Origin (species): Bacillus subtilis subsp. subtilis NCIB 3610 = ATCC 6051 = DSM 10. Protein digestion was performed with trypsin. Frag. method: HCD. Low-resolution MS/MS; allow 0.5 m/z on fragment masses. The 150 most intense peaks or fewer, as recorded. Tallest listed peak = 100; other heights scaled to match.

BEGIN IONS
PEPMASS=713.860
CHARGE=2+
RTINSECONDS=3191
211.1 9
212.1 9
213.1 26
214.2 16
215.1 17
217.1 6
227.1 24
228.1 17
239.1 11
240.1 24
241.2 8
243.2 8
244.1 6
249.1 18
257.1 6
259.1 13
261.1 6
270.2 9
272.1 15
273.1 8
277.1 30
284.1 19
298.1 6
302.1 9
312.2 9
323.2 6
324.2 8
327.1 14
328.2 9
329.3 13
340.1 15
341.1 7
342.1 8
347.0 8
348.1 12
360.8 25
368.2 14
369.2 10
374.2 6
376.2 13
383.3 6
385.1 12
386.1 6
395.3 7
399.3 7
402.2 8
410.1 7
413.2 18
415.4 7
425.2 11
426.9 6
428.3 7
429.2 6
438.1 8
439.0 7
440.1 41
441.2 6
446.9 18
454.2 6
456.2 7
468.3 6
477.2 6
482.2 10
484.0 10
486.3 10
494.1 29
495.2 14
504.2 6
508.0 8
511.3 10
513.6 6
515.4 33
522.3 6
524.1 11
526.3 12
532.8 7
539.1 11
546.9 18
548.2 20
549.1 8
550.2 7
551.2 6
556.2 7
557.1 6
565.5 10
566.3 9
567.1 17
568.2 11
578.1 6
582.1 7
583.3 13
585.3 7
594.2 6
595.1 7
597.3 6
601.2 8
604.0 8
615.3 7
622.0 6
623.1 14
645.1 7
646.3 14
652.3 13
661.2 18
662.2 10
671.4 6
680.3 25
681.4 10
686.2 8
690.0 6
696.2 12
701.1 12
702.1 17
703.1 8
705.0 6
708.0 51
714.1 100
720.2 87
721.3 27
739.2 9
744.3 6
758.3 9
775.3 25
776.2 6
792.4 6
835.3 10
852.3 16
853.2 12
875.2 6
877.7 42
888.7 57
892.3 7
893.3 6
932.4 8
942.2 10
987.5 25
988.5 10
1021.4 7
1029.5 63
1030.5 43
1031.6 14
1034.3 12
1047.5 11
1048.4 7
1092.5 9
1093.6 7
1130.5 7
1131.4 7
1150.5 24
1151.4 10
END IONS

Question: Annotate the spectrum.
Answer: 402.2 -> y3 | 515.4 -> y4 | 646.3 -> y5 | 775.3 -> y6 | 888.7 -> y7 | 987.5 -> y8 | 494.1 -> y8²⁺ | 1150.5 -> y9 | 277.1 -> b2 | 440.1 -> b3 | 539.1 -> b4 | 652.3 -> b5 | 270.2 -> y2-H2O | 259.1 -> b2-H2O | 249.1 -> a2 | 511.3 -> a4 | 441.2 -> b3+i | 776.2 -> y6+i | 988.5 -> y8+i | 1151.4 -> y9+i

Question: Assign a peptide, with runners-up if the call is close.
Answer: M[+15.9949]EYVIEMLNIR 99%

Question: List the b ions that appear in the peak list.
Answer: b2, b3, b4 and b5.

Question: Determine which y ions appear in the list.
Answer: y3, y4, y5, y6, y7, y8 and y9.

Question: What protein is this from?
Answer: Guanosine import ATP-binding protein NupO (nupO, O05253), residues 1 to 11.

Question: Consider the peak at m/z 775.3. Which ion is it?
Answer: At m/z 775.3 the ion is y6, which denotes the last 6 residues (EMLNIR), charge 1+.